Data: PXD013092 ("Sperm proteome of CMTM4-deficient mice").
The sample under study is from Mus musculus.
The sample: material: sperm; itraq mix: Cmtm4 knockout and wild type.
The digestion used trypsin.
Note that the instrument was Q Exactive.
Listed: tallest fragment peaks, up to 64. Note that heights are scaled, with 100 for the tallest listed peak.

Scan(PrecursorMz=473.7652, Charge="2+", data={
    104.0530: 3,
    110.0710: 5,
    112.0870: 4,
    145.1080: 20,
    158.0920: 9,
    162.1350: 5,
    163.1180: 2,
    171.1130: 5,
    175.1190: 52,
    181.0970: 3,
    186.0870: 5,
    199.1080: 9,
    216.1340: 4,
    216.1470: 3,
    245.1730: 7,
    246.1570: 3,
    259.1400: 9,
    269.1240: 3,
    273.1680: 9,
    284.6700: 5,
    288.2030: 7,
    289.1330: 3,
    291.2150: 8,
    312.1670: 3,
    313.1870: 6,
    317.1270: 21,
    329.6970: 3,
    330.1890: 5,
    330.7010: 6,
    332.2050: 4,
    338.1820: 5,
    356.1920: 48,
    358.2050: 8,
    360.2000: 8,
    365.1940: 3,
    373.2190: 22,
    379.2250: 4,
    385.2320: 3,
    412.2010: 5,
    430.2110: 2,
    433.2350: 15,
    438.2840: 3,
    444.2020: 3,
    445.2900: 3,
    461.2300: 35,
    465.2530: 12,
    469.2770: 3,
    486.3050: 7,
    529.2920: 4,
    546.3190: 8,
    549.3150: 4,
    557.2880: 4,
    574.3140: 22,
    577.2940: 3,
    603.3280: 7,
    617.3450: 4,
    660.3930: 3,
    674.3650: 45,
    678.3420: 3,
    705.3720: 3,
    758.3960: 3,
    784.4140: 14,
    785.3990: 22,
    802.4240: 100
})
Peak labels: y1+ +R = 175.1190 | y3+ +PT = 373.2190 | y4+ +I = 486.3050 | y5+ +M = 617.3450 | y6+ +G = 674.3650 | b1+ +[iTRAQ4plex]-Q = 273.1680 | b2+ +G = 330.1890 | b3+ +M = 461.2300 | b4+ +I = 574.3140 | y1-NH3+ = 158.0920 | y2-NH3+ = 259.1400 | y3-NH3+ = 356.1920 | y4-NH3+ = 469.2770 | b3-NH3+ = 444.2020 | b4-NH3+ = 557.2880 | a1+ = 245.1730 | a3+ = 433.2350 | a4+ = 546.3190 | precursor-NH3++ = 465.2530 | internal PT-CO = 171.1130 | internal PT-H2O = 181.0970 | internal PT = 199.1080 | imm M = 104.0530 | imm R-NH3 = 112.0870 | intact tag = 145.1080
Likeliest peptide: [iTRAQ4plex]-QGMIPTR
Probability correct: 0.99
PTMs: an iTRAQ 4-plex tag on the N-terminus
Monoisotopic mass: 945.5188 Da
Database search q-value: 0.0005
Taxon: Mus musculus